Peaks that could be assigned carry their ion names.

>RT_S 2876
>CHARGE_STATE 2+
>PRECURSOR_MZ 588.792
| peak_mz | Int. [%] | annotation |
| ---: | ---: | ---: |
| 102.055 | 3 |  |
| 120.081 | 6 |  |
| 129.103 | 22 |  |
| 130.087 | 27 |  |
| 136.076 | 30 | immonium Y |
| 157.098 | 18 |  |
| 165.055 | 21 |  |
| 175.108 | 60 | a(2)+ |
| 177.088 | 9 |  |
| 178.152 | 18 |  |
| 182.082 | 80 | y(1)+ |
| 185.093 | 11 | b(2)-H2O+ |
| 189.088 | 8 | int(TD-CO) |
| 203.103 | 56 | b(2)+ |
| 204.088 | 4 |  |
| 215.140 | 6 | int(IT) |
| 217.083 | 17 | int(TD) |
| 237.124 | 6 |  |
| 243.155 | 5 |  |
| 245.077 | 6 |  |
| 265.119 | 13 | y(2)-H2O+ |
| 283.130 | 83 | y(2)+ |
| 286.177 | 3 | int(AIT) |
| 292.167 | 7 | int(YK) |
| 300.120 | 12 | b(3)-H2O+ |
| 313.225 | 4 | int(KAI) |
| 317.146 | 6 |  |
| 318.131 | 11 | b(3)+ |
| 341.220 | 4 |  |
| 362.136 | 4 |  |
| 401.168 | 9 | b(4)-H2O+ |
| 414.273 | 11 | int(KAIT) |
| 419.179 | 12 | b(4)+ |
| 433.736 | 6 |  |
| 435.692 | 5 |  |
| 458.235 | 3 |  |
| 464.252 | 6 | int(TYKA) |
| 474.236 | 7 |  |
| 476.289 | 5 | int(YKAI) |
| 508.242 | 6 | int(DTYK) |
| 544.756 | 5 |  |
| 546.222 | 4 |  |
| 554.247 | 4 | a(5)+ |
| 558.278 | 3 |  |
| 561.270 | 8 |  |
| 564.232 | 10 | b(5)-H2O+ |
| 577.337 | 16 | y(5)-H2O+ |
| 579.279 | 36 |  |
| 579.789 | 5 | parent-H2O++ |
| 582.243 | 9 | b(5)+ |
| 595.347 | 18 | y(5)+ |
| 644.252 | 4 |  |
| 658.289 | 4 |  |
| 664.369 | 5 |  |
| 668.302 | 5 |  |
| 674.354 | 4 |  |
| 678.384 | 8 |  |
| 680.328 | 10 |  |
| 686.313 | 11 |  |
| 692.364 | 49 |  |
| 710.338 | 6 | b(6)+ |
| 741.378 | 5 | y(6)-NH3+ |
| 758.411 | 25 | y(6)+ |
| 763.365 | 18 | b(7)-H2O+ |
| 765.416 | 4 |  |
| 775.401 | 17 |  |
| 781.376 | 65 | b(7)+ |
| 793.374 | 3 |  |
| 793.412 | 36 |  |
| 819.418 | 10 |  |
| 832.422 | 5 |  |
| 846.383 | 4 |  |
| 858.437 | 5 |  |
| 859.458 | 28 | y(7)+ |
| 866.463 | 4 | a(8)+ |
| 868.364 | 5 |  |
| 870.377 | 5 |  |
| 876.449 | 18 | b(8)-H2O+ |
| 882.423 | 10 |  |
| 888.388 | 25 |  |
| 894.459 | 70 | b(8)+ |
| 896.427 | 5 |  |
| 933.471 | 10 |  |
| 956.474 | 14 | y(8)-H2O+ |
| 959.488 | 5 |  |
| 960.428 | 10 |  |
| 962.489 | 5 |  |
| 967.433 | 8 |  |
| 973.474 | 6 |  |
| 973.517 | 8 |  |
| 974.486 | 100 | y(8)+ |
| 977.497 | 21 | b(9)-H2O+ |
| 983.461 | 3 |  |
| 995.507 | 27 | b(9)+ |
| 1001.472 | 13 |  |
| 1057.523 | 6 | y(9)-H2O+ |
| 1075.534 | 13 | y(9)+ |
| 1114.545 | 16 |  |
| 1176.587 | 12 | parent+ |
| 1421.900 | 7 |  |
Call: TTDTYKAITY
Probability correct: 0.99
Competing matches: none
Modified residues: none | Elemental formula: C53H81N11O19 | Calculated mass: 1175.5710 Da | Explained intensity: 63% | Measured neutral mass: 1175.569 Da | Residues whose order the peaks leave open: none

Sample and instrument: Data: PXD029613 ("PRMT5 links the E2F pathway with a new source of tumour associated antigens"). Sampled organism(s): Homo sapiens. Experimental condition: strain: HCT116; material: colon cancer cells. No enzymatic digestion preceded the measurement of these peptides. The instrument was Orbitrap Fusion Lumos.